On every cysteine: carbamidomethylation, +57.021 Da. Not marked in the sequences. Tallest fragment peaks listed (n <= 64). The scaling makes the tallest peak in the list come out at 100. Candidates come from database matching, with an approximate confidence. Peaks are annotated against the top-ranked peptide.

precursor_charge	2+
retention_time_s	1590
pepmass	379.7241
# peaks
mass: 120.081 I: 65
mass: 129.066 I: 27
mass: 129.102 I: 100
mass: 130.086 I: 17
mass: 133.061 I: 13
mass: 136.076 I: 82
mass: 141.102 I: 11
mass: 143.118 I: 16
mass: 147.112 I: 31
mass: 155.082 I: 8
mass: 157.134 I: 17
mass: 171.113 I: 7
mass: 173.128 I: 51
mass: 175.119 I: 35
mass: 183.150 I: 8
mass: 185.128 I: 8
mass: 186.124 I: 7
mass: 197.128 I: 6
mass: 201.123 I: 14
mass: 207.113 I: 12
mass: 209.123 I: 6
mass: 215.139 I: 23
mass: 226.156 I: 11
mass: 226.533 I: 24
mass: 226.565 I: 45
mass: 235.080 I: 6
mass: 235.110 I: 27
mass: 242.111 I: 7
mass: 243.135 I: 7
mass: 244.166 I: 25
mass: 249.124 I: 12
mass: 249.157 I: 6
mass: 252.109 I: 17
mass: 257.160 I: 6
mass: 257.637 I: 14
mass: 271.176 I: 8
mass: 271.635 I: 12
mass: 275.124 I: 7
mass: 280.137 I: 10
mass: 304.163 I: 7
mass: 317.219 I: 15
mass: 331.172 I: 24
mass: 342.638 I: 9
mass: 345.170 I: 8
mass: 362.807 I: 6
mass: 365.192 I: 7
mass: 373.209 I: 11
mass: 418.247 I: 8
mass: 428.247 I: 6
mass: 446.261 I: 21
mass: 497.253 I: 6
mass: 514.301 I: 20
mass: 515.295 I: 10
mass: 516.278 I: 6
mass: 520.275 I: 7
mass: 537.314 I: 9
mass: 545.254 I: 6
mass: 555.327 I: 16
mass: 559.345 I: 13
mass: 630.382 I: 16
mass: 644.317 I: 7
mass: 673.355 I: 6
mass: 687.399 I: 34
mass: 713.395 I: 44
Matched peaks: y1 at 147.112, y3 at 317.219, y4 at 446.261, y5 at 559.345, y6 at 630.382, y7 at 687.399, b2 at 129.066, y1-H2O at 129.102, y1-NH3 at 130.086, y4-H2O at 428.247
Best candidate: AGAIEGLK
Certainty: almost certain, 99%
Mods: none; Molecular formula: C33H59N9O11; Error: +0.3 ppm; Cleavages seen: 6 of 7; Protein match: Maltose ABC transporter substrate-binding protein (CBS1_02385, A0ABX5QQG3); Residues: 206-213; Observed mass: 757.434 Da; Termini: one end was not made by the enzyme

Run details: Species sampled: Fervidobacterium changbaicum. Conditions of this sample: strain: CBS-1; genome: CP026721. Digest: trypsin. Instrument | Orbitrap Exploris 480.